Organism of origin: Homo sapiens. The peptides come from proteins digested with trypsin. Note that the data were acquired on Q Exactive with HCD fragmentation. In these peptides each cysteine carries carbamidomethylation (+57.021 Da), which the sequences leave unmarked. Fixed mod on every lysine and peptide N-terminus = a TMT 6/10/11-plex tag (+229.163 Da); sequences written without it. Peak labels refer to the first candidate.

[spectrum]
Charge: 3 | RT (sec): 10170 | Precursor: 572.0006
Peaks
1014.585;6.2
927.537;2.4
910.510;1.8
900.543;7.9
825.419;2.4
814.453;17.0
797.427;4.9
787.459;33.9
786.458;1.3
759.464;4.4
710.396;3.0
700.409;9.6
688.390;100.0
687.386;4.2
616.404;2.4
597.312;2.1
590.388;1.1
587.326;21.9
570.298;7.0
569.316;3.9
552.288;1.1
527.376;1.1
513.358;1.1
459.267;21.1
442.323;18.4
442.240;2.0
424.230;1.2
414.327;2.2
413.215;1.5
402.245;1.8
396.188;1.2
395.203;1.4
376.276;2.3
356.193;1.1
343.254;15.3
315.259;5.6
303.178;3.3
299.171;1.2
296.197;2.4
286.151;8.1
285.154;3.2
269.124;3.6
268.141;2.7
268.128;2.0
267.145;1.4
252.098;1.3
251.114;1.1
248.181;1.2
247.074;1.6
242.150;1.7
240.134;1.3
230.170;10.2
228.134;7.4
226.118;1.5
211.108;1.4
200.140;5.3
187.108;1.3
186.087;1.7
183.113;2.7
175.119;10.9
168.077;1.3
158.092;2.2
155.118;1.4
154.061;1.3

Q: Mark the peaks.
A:
y1	175.12
y2	303.18
y3	402.25
y4	459.27
y5	587.33
y6	700.41
y7	814.45
y8	927.54
b1	343.25
b2	442.32
b4	688.39
b5	787.46
b6	900.54
b7	1014.59
y1-NH3	158.09
y2-NH3	286.15
y4-NH3	442.24
y5-NH3	570.30
y7-NH3	797.43
y8-NH3	910.51
a1	315.26
a2	414.33
a5	759.46
int. QG	186.09
int. LN-CO	200.14
int. LN	228.13
int. IQ	242.15
int. MD	247.07
int. QGV	285.15
int. IQG	299.17
int. NIQ	356.19
int. NIQG	413.22
intact tag	230.17

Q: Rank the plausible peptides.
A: LVMDVLNIQGVQR [99%]

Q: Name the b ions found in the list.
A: b1, b2, b4, b5, b6 and b7.

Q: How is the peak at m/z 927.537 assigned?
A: m/z 927.537 = y8; the last 8 residues (LNIQGVQR), charge 1+.